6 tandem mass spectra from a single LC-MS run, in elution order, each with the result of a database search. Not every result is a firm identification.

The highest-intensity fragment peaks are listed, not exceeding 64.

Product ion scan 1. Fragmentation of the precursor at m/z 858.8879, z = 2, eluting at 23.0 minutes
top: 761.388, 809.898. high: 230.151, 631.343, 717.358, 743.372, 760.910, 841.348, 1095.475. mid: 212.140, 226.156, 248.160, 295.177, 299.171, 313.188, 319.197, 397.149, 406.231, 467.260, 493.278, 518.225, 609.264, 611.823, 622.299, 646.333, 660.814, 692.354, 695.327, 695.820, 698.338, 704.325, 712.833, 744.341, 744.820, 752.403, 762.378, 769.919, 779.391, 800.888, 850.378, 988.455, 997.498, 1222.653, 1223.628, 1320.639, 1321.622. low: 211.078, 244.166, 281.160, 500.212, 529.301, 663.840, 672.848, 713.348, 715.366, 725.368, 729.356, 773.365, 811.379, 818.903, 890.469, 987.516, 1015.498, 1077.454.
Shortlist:
1) TKS(ph)PKPAES(ph)PQSATK | probable, 95%
Modified residues: phosphorylation on S3 and phosphorylation on S9; Error: +4.7 ppm
Explained peaks: b2-H2O = 212.140; b2 = 230.151; y2 = 248.160; b3-H3PO4 = 299.171; y3 = 319.197; b3 = 397.149; y4 = 406.231; y12-H3PO4^2 = 611.823; b5 = 622.299; y6 = 631.343; y12^2 = 660.814; y13-H3PO4^2 = 695.327; b7-NH3 = 773.365; prec-H3PO4^2 = 809.898; prec-NH3^2 = 850.378; b9-H3PO4 = 988.455; y10-H3PO4 = 997.498; y10-H2O = 1077.454; y10 = 1095.475; y12-H3PO4 = 1222.653; y12 = 1320.639

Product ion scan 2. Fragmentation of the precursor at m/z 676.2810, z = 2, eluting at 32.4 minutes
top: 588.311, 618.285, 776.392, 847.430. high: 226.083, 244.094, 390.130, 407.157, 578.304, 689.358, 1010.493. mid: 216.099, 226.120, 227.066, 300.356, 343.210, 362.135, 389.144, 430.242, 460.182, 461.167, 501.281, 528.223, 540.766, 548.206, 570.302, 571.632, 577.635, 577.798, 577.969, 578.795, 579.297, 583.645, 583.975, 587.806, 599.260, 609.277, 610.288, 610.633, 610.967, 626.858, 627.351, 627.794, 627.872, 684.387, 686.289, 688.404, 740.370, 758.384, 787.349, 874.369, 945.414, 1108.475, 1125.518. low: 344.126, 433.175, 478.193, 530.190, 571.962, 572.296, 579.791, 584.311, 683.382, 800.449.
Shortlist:
1) QDYASTSASVS(ph)R | probable, 85%
2) QDYASTSAS(ph)VSR | outside chance, 15%
The fragments leave the site open.
Modified residues: phosphorylation on S11; Error: +1.6 ppm
Explained peaks (first sequence): a2 = 216.099; b2-H2O = 226.083; b2-NH3 = 227.066; b2 = 244.094; y3-H3PO4 = 343.210; b3-H2O = 389.144; b3-NH3 = 390.130; b3 = 407.157; y4-H3PO4 = 430.242; b4-H2O = 460.182; b4-NH3 = 461.167; b4 = 478.193; y5-H3PO4 = 501.281; y4 = 528.223; b5-NH3 = 548.206; y6-H3PO4 = 588.311; y5 = 599.260; y6 = 686.289; y7-H3PO4 = 689.358; y8-H3PO4 = 776.392; y7 = 787.349; y9-H3PO4 = 847.430; y8 = 874.369; y9 = 945.414; y10-H3PO4 = 1010.493; y10 = 1108.475; y11-H3PO4 = 1125.518

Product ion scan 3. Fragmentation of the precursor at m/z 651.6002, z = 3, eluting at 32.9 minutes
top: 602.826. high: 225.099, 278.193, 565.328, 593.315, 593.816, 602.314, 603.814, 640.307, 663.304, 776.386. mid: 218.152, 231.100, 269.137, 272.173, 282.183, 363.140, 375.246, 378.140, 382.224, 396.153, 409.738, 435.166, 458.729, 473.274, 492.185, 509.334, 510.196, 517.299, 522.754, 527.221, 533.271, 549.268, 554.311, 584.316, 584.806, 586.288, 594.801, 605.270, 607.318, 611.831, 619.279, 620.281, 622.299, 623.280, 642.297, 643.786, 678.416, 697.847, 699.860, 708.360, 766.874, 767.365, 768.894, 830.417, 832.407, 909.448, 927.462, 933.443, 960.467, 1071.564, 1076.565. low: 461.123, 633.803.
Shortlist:
1) SHS(ph)S(ph)PSLHQDEAPTTAK | favoured, 65%
2) S(ph)HSS(ph)PSLHQDEAPTTAK | outside chance, 10%
The fragments leave the site open.
Explained peaks (first sequence): y2 = 218.152; b2 = 225.099; b4-H3PO4 = 461.123; y5 = 517.299; y10^2 = 549.268; y13^2 = 697.847; y8 = 832.407; y9 = 960.467

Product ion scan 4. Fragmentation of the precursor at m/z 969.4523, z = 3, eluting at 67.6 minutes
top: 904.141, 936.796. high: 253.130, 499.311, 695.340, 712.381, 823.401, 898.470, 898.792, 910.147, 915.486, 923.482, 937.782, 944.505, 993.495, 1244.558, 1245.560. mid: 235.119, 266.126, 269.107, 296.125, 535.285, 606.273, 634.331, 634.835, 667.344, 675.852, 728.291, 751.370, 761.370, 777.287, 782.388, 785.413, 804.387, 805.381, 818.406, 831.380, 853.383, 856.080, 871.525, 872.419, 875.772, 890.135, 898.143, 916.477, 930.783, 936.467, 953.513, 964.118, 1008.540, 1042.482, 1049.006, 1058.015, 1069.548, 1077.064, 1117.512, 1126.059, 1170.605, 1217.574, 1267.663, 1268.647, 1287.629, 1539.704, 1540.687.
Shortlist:
1) LEDSLHQPLQGS(ph)PTRPAS(ph)AFDRPAR | probable, 85%
2) LEDSLHQPLQGS(ph)PT(ph)RPASAFDRPAR | outside chance, 5%
The fragments leave the site open.
Modified residues: phosphorylation on S12 and phosphorylation on S18; Error: +2.7 ppm
Explained peaks (first sequence): y4 = 499.311; y10-H3PO4^2 = 535.285; a6 = 667.344; b6 = 695.340; y13-H3PO4^2 = 712.381; y13^2 = 761.370; b7-H2O = 805.381; b7 = 823.401; prec-H3PO4^3 = 936.796; y18-H3PO4^2 = 993.495; y18^2 = 1042.482; y10-H3PO4 = 1069.548; y20-H3PO4^2 = 1126.059; b12-H3PO4 = 1287.629

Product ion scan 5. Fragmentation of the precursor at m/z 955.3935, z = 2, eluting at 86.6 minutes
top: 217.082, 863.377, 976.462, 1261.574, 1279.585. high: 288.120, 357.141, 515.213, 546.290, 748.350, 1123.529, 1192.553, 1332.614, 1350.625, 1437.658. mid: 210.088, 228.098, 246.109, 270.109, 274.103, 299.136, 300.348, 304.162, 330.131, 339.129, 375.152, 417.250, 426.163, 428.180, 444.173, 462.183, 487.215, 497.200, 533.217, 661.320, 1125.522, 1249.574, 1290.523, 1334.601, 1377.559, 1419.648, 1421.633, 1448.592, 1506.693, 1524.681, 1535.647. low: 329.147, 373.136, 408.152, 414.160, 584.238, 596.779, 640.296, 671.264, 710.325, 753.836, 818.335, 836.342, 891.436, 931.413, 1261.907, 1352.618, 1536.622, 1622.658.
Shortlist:
1) TDASSASS(ph)FLDSDELER | secure, 99%
Modified residues: phosphorylation on S8; Error: +5.1 ppm
Explained peaks: b2 = 217.082; int(ASS-H2O) = 228.098; int(ASS) = 246.109; b3-H2O = 270.109; int(DAS) = 274.103; b3 = 288.120; y2 = 304.162; b4-H2O = 357.141; b4 = 375.152; y3 = 417.250; b5-H2O = 444.173; b5 = 462.183; b6-H2O = 515.213; b6 = 533.217; y4 = 546.290; y10-H3PO4^2 = 596.779; y11-H3PO4^2 = 640.296; y5 = 661.320; y6 = 748.350; b9-H3PO4 = 836.342; y7 = 863.377; y8 = 976.462; y9 = 1123.529; y10-H3PO4 = 1192.553; y11-H3PO4 = 1279.585; y10 = 1290.523; y12-H3PO4 = 1350.625; y11 = 1377.559; y13-H3PO4 = 1437.658; y12 = 1448.592; y14-H3PO4 = 1524.681; y14 = 1622.658

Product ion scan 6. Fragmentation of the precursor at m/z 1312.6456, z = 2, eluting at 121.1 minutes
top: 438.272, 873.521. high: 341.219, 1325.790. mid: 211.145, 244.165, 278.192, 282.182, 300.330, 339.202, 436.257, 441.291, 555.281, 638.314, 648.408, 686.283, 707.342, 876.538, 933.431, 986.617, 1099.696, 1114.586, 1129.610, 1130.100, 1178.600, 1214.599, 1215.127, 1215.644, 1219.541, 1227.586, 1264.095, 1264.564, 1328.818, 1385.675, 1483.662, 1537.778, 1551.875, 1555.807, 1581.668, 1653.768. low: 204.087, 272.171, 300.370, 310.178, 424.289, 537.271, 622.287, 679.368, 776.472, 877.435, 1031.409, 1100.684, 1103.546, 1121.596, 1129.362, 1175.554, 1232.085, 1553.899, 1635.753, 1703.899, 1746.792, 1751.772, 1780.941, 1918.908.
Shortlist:
1) GIPLATGDT(ph)S(ph)PEPELLPGAPLPPPK | uncertain, 50%
2) GIPLAT(ph)GDTS(ph)PEPELLPGAPLPPPK | outside chance, 35%
The fragments leave the site open.
Explained peaks (first sequence): int(IP) = 211.145; y2 = 244.165; int(PLA) = 282.182; int(LPGA) = 339.202; y3 = 341.219; int(PGAPL) = 436.257; y4 = 438.272; int(PLATGD) = 555.281; y6 = 648.408; int(PEPELL) = 679.368; y8 = 776.472; y9 = 873.521; y10 = 986.617; y11 = 1099.696; y23-H3PO4^2 = 1178.600; y23^2 = 1227.586; y13 = 1325.790; y15 = 1551.875; b16-H3PO4 = 1653.768; b16 = 1751.772

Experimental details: The specimen is from Homo sapiens. The study asks why CD22BBz CAR T-cells respond poorly to antigen-low leukemia, using SILAC phosphoproteomics. CD22BBz CAR Jurkat cells were co-incubated for 15 minutes with NALM6 cells expressing wild-type or low CD22. Heavy and light CAR-Jurkat cells were mixed per replicate, with label-flip in two of four replicates. Digestion: trypsin. How were the spectra acquired? On Q Exactive HF-X, using HCD.